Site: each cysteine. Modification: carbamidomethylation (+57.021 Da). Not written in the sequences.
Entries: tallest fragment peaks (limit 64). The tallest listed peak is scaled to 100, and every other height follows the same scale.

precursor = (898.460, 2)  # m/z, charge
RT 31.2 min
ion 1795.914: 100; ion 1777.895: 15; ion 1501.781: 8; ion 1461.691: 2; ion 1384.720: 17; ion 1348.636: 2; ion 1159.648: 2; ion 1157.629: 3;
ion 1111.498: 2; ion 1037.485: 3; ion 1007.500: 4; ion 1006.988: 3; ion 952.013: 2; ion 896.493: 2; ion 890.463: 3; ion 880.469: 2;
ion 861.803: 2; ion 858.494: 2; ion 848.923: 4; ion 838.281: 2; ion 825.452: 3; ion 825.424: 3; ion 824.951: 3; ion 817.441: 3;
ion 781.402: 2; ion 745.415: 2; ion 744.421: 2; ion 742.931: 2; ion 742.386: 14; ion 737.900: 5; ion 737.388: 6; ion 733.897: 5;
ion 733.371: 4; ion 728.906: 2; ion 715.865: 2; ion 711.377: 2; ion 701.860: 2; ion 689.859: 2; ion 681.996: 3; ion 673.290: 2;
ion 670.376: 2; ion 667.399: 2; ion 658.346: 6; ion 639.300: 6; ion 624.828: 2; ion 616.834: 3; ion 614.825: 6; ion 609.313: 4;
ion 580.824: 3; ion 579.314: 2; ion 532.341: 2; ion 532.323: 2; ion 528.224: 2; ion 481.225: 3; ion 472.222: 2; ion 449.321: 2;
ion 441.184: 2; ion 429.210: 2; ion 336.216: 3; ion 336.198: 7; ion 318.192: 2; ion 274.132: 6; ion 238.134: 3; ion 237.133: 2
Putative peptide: VHVLTHGLHYASSVFE (firm)
Modifications: none
Elemental formula: C83H122N22O23
Calculated mass: 1794.9053 Da
Matched intensity: 58%
From protein: Branched-chain-amino-acid aminotransferase (ilvE, A0A0H3CB77)
Position in protein: 27-42
Species: Caulobacter vibrioides
Peak labels:
b2 237.133
b3-H2O 318.192
b3 336.198
y4 481.225
b5-H2O 532.323
b10²⁺ 579.314
b11²⁺ 614.825
y6 639.300
b12²⁺ 658.346
b13²⁺ 701.860
b14-H2O²⁺ 742.386
b7 744.421
y15²⁺ 848.923
b10 1157.629
b13-H2O 1384.720
b14 1501.781
parent 1795.914

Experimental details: The sample was taken from Caulobacter vibrioides NA1000. The sample: strain: NA1000; medium: PYE. Protease: trypsin. Instrument of acquisition: timsTOF Pro.